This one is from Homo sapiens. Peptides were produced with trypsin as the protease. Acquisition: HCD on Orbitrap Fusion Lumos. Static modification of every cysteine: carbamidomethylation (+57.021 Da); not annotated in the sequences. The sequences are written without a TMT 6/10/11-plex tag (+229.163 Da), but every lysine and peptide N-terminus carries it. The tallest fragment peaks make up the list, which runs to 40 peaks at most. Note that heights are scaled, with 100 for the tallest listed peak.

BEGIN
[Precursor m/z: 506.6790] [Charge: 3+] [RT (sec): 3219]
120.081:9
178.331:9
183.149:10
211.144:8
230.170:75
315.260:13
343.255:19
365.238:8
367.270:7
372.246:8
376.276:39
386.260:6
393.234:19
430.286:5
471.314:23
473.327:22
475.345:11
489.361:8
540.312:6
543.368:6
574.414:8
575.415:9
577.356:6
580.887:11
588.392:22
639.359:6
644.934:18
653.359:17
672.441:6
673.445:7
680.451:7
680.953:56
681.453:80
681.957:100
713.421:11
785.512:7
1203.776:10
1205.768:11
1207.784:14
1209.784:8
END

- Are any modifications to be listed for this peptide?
  No modification to report.

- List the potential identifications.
  LSLLEKK
ID confidence: 98%

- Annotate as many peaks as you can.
  230.170 [cleaved tag] | 315.260 [a1] | 343.255 [b1] | 367.270 [y2(2+)] | 376.276 [y1] | 430.286 [b2] | 543.368 [b3] | 588.392 [y6(2+)]

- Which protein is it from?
  Dynactin subunit 1 (DCTN1, Q14203), residues 973 to 979.